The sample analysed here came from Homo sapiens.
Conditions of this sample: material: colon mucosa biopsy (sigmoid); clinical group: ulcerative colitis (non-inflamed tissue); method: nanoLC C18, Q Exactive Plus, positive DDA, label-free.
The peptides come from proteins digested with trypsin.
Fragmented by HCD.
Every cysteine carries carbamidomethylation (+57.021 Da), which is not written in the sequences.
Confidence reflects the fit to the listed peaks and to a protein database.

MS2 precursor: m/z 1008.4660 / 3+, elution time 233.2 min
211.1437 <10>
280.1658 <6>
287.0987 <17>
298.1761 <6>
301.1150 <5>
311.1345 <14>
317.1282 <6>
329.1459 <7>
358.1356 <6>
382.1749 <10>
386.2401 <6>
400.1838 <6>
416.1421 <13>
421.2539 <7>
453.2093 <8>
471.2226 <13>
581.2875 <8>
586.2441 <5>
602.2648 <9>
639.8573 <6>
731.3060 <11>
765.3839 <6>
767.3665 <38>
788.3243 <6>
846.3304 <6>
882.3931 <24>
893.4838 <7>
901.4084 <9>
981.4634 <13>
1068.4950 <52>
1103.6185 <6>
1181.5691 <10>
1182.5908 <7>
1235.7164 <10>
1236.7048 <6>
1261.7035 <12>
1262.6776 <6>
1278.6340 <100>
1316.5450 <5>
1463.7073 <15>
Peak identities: 421.2539 = y3, 581.2875 = y4, 767.3665 = y5, 882.3931 = y6, 981.4634 = y7, 1068.4950 = y8, 1181.5691 = y9, 1278.6340 = y10, 1463.7073 = y12, 329.1459 = b3, 400.1838 = b4, 471.2226 = b5, 602.2648 = b6, 731.3060 = b7, 788.3243 = b8, 901.4084 = b9, 1316.5450 = b13, 311.1345 = b3-H2O, 382.1749 = b4-H2O, 453.2093 = b5-H2O, 211.1437 = int. PI, 280.1658 = int. PIS-H2O, 298.1761 = int. PIS, 301.1150 = int. N(+0.98)GQ, 317.1282 = int. MGQ, 416.1421 = int. N(+0.98)GQD
Peptide: EAQAAMEGLN(+0.98)GQDLMGQPISVDWCFVR, 85% / EAQAAMEGLNGQ(+0.98)DLMGQPISVDWCFVR, 10%
The peaks do not settle the modification site.
Molecular formula: C129H199N35O43S3
Mass error: +4.6 ppm
Cleavages seen: 17 of 26
Organism: Homo sapiens
Measured neutral mass: 3022.376 Da
Residues whose order the peaks leave open: E1-Q3, N10-D13, L14-M15, G16-Q17, F25-R27